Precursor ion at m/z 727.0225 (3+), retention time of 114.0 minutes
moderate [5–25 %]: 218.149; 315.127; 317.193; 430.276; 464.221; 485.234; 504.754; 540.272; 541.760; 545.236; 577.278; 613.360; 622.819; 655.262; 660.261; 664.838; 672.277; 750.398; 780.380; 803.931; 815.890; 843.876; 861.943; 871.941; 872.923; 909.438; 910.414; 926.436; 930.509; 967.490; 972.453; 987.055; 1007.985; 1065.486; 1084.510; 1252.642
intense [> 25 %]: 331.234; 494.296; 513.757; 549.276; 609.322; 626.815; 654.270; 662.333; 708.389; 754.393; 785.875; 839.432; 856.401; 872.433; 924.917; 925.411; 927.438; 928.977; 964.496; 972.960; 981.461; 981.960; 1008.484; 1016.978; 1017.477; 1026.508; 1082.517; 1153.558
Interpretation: EAQ(deam)ENVALAVADQMVDYLAK [more likely than not, 80%]; else EAQEN(deam)VALAVADQMVDYLAK [less likely, 15%]
Observed mass: 2178.046 Da
Explained peaks, taking the likeliest candidate:
- 218.149: y2
- 331.234: y3
- 494.296: y4
- 609.322: y5
- 708.389: y6
- 839.432: y7
- 967.490: y8
- 1082.517: y9
- 541.760: y9^2+
- 1153.558: y10
- 577.278: y10^2+
- 626.815: y11^2+
- 662.333: y12^2+
- 754.393: y14^2+
- 803.931: y15^2+
- 672.277: b6
- 856.401: b8
- 927.438: b9
- 1026.508: b10
- 1065.486: y9-17
- 654.270: b6-18
- 655.262: b6-17
- 909.438: b9-18
- 910.414: b9-17
- 315.127: internal ADQ

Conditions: Proteins were proteolysed with trypsin. The spectra come from LTQ Orbitrap Velos, and fragmentation was by CID.